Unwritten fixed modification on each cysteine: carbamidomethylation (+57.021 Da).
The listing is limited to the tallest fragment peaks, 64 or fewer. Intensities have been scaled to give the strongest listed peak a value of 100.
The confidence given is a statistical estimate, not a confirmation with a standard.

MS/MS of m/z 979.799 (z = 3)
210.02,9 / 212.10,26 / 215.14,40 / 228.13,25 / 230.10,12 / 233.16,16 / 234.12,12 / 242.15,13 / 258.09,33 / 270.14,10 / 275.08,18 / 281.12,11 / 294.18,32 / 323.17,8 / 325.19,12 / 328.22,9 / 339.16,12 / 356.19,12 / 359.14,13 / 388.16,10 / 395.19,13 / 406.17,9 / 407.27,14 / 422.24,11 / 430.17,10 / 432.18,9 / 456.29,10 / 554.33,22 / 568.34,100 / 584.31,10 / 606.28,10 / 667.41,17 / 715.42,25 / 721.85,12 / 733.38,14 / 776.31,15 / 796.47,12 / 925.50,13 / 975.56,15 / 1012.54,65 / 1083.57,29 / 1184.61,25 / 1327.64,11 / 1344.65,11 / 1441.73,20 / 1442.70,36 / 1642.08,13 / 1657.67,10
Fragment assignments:
* 215.14 = b2
* 294.18 = y2
* 328.22 = b3
* 356.19 = internal-LQN
* 359.14 = internal-PCT
* 388.16 = internal-CNL
* 406.17 = internal-QNY
* 407.27 = y3
* 430.17 = internal-PCTA
* 456.29 = b4
* 554.33 = y4
* 584.31 = y10-NH3++
* 667.41 = y5
* 733.38 = b6
* 796.47 = y6
* 925.50 = y7
* 1012.54 = y8
* 1083.57 = y9
* 1184.61 = y10
* 1327.64 = y11-NH3
* 1344.65 = y11
Call: TLLQNYCNLNFDPCTASEELFLFK [99%]
Molecular formula: C132H197N31O41S2
Cleavages seen: 14 of 23
Residues whose order the peaks leave open: T1-L2, N5-Y6, C7-P13, F23-K24

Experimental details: Sample: Mus musculus. Experimental condition: strain: C57BL/6J; material: testis; time: 8 weeks of age; extract: calmodulin immunoprecipitation eluate. Peptides were generated by digestion with trypsin. Instrument for these spectra: Q Exactive HF. The software merged each recognised isotope cluster into one peak at charge 1.